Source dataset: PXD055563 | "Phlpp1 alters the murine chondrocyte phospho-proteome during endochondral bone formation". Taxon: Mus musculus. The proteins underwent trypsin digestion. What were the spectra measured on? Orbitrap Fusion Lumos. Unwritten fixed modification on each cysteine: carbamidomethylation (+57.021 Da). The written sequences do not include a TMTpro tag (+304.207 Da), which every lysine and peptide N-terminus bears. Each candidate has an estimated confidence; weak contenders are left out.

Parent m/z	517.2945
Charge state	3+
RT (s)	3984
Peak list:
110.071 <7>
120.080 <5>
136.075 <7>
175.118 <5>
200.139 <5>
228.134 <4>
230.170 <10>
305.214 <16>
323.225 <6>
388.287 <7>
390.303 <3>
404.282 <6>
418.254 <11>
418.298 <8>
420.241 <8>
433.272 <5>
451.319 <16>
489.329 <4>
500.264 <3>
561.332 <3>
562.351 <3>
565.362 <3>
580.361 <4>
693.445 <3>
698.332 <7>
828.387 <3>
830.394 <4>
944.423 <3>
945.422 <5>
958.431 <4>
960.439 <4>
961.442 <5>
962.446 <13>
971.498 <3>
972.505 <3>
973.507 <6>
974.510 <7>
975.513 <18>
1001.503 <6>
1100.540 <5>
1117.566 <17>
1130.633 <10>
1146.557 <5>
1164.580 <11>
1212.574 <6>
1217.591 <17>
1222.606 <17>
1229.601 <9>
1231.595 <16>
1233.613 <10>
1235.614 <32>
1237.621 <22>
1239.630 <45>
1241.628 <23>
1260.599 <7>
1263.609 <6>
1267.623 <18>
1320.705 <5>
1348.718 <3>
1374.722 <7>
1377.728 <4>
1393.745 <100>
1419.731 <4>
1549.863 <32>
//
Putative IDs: unknown